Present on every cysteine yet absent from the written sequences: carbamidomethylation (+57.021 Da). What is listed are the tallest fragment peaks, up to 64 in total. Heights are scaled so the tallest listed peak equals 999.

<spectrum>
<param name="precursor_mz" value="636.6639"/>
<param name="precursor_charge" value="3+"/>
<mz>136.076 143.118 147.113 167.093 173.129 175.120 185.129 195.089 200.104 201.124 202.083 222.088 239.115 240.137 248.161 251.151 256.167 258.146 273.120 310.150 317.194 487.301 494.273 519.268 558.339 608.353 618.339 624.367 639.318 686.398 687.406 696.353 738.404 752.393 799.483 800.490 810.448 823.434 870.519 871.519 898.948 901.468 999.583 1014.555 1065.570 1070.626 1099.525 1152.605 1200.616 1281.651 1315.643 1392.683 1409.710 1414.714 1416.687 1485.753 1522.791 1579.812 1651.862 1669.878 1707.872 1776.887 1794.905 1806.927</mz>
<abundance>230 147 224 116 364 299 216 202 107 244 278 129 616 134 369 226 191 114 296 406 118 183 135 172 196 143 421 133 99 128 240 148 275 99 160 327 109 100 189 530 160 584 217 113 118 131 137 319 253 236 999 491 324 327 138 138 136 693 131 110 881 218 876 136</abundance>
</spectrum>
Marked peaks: {"y1 +R": 175.120, "y4 +QAL": 487.301, "y5 +H": 624.367, "y6 +N": 738.404, "y7 +Y": 901.468, "y8 +I": 1014.555, "y10 +GE": 1200.616, "y11 +N[+0.9840]": 1315.643, "y12 +V": 1414.714, "y13 +A": 1485.753, "y15 +AL": 1669.878, "y16 +H": 1806.927, "b2 +TH": 239.115, "b3 +A": 310.150, "b5 +LA": 494.273, "y15-H2O": 1651.862, "int. ALA": 256.167, "imm Y": 136.076}
Peptide call: THALAVN[+0.9840]GEIYNHQALR
Confidence: confident
Calculated mass: 1906.9650 Da; Mass error: +2.6 ppm; Measured neutral mass: 1906.970 Da

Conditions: This one is from Enterobacter cloacae. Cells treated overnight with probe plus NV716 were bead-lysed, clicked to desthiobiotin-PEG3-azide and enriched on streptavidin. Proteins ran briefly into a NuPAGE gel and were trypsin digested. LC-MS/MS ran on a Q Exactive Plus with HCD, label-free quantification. Conditions of this sample: strain: ATCC 23355; material: cell lysate; extract: streptavidin enrichment of click-labelled proteins. Protein digestion was performed with trypsin. Instrument used: Q Exactive Plus. Fragment peaks have been charge-reduced to 1+ wherever their charge could be determined.